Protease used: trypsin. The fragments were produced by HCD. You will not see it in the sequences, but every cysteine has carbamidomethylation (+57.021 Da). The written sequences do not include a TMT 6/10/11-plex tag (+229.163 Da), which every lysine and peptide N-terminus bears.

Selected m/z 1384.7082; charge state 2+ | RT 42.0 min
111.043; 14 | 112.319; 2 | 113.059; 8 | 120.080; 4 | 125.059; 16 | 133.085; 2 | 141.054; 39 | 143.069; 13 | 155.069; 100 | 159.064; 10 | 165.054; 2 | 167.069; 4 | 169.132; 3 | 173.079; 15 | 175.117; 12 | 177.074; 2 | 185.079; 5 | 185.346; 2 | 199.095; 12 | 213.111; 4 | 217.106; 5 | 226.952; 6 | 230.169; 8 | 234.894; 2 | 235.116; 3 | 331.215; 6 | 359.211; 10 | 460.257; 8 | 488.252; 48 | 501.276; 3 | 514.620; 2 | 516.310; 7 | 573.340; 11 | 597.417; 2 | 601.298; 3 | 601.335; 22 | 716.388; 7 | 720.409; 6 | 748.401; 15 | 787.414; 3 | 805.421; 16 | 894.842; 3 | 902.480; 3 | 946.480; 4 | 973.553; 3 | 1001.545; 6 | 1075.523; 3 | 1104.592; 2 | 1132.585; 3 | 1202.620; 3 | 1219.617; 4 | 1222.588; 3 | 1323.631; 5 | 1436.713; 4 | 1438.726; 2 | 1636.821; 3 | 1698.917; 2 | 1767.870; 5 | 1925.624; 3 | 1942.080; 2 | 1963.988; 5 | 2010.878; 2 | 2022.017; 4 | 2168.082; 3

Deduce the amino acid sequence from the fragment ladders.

Precursor (2+) at m/z 1384.7082: neutral mass 2767.402 Da.

Series: y; read from: C-terminus; start: water plus a proton (19.018):
y1 175.117: +156.099 = R
y ion 516.310: +341.193 = an unassigned stretch
y ion 716.388: +200.078 = maybe A + E; order not shown
y ion 946.480: +230.092 = maybe E + T, or M + V; order not shown
y ion 1075.523: +129.043 = E
y ion 1222.588: +147.065 = F
y ion 1323.631: +101.043 = T
y ion 1436.713: +113.082 = L/I
y ion 1636.821: +200.108 = maybe L/I + S, or T + V; order not shown
y ion 1767.870: +131.049 = M
y ion 1963.988: +196.118 = maybe P + V; order not shown
y ion 2168.082: +204.094 = maybe F + G; order not shown
Delta mass, final y ion to intact peptide (MH+): 600.33 = an unassigned stretch

Series: b; read from: N-terminus; start: a proton (1.007):
b1 359.211: +358.204 = E with the terminal +229.16
b2 488.252: +129.041 = E
b3 601.335: +113.083 = L/I
b4 748.401: +147.066 = F
b5 805.421: +57.020 = G
b6 902.480: +97.059 = P
b7 1001.545: +99.065 = V
b8 1132.585: +131.040 = M
b9 1219.617: +87.032 = S

Between the cleavages of b 1219.617 and y 1436.713, by the precursor mass: 113.09 = L/I

What the steps support is EELFGPVMSLLTFE{230.092}{200.078}{341.193}R; they leave the rest open. L is written for L/I.

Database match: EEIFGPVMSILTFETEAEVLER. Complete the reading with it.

230.092: TE, 230.090 by calculation
200.078: AE, 200.080 by calculation
341.193: VLE, 341.195 by calculation
Total: 2767.419 Da calculated, 2767.402 Da from the precursor.

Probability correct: 0.99
Peak identities: 120.080 F immonium, 175.117 y1, 230.169 cleaved tag, 331.215 a1, 359.211 b1, 460.257 a2, 488.252 b2, 516.310 y4, 573.340 a3, 601.335 b3, 716.388 y6, 720.409 a4, 748.401 b4, 787.414 b5-H2O, 805.421 b5, 902.480 b6, 946.480 y8, 973.553 a7, 1001.545 b7, 1075.523 y9, 1104.592 a8, 1132.585 b8, 1219.617 b9, 1222.588 y10, 1323.631 y11, 1436.713 y12, 1636.821 y14, 1767.870 y15, 1963.988 y17, 2168.082 y19